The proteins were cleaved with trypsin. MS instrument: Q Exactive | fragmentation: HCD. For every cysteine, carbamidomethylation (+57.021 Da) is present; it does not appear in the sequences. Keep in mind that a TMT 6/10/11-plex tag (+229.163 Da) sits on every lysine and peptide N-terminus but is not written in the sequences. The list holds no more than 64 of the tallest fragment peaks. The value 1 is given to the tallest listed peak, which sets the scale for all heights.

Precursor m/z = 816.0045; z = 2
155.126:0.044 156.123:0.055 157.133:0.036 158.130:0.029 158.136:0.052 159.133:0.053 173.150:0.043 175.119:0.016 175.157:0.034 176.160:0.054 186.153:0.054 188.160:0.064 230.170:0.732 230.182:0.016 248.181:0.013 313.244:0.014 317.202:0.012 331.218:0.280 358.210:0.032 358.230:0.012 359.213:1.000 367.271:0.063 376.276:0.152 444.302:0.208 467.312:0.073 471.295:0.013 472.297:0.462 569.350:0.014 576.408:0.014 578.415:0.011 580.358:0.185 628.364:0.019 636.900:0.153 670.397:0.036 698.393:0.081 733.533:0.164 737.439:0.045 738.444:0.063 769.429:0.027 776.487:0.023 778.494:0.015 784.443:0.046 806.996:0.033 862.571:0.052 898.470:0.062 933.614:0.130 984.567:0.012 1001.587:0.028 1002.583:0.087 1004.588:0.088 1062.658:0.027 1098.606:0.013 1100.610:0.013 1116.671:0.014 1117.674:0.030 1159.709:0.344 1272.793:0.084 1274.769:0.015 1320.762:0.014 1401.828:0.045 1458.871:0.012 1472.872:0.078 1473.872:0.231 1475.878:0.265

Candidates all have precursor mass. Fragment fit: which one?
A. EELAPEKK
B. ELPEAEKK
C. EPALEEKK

B
b and y ions matched: 9 for A, 17 for B and 9 for C.

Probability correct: 99%
What each peak is: 230.170 (cleaved tag), 331.218 (a1), 359.213 (b1), 376.276 (y1), 444.302 (a2), 467.312 (y4^2+), 472.297 (b2), 569.350 (b3), 580.358 (y6^2+), 628.364 (b7^2+), 636.900 (y7^2+), 670.397 (a4), 698.393 (b4), 733.533 (y2), 769.429 (b5), 784.443 (internal PEAEK), 806.996 (parent-H2O^2+), 862.571 (y3), 898.470 (b6), 933.614 (y4), 1062.658 (y5), 1159.709 (y6), 1272.793 (y7)